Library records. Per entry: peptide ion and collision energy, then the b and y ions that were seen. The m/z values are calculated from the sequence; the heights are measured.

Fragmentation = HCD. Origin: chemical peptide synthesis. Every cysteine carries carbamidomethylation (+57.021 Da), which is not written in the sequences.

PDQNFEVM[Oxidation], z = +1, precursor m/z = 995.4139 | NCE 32
166.053 28 y1
213.087 38 b2
265.122 40 y2
341.146 94 b3
455.188 100 b4
602.257 72 b5
731.299 60 b6
830.368 29 b7

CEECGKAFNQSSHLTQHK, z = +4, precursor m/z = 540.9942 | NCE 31
147.113 43 y1
284.172 18 y2
290.081 58 b2
382.214 9 y6^2
419.123 22 b3
425.730 7 y7^2
512.538 7 b13^3
513.278 36 y4
581.618 58 y15^3
590.297 42 y10^2
624.632 100 y16^3
626.362 36 y5
663.831 47 y11^2
667.646 38 y17^3
672.288 9 b17^3
699.350 50 y12^2
763.421 16 y6
768.304 7 b13^2
791.908 16 y14^2
937.485 7 y8
939.399 7 b16^2

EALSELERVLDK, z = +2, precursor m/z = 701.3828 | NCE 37
147.113 32 y1
201.087 92 b2
262.140 41 y2
314.171 11 b3
375.224 12 y3
401.203 4 b4
436.764 2 y7^2
464.740 2 b8^2
474.292 4 y4
501.285 4 y8^2
544.801 21 y9^2
601.343 18 y10^2
630.393 21 y5
636.862 7 y11^2
759.436 29 y6
872.520 42 y7
928.473 14 b8
1001.563 35 y8
1027.542 8 b9
1088.595 100 y9
1140.626 10 b10
1201.679 21 y10
1255.653 19 b11
1272.716 3 y11